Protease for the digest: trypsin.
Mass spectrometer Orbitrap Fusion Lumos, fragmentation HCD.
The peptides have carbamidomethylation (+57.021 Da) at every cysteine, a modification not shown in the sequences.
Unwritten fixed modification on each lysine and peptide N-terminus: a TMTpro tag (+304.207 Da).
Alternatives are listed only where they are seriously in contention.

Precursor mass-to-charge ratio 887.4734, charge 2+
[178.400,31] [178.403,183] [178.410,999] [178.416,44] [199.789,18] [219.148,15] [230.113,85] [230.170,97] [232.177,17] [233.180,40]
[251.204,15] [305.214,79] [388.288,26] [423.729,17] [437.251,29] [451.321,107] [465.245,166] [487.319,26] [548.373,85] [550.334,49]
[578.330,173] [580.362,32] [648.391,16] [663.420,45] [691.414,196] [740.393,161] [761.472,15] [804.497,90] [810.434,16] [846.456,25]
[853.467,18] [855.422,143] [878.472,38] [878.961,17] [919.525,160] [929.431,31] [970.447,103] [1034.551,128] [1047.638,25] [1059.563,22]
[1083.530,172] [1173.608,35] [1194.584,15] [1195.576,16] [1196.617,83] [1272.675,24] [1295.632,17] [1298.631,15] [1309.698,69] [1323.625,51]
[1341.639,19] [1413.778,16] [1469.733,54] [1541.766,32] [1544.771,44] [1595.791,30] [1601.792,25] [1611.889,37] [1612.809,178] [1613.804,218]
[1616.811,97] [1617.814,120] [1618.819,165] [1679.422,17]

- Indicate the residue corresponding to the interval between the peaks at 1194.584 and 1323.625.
  It works out to 129.041, which fits glutamate (E) (residue mass 129.043).

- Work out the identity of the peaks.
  {"y1": 451.321, "y2": 580.362, "y3": 740.393, "y4": 855.422, "y5": 970.447, "y6": 1083.530, "y7": 1196.617, "y8": 1309.698, "b1": 465.245, "b2": 578.330, "b3": 691.414, "b4": 804.497, "b5": 919.525, "b6": 1034.551, "b7": 1194.584, "b8": 1323.625, "a1": 437.251, "a2": 550.334, "a3": 663.420, "a8": 1295.632, "precursor-18^2+": 878.472, "precursor-17^2+": 878.961, "cleaved tag": 305.214}

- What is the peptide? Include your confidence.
  1. CLILDDCEK (0.99)

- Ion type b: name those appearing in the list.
  b1, b2, b3, b4, b5, b6, b7 and b8.

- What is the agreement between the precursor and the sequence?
  A theoretical m/z of 887.4722 puts the error at +1.4 ppm.

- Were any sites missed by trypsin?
  It has none.

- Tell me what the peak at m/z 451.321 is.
  Ion: y1. m/z: 451.321. Corresponds to the last residue (K), charge 1+.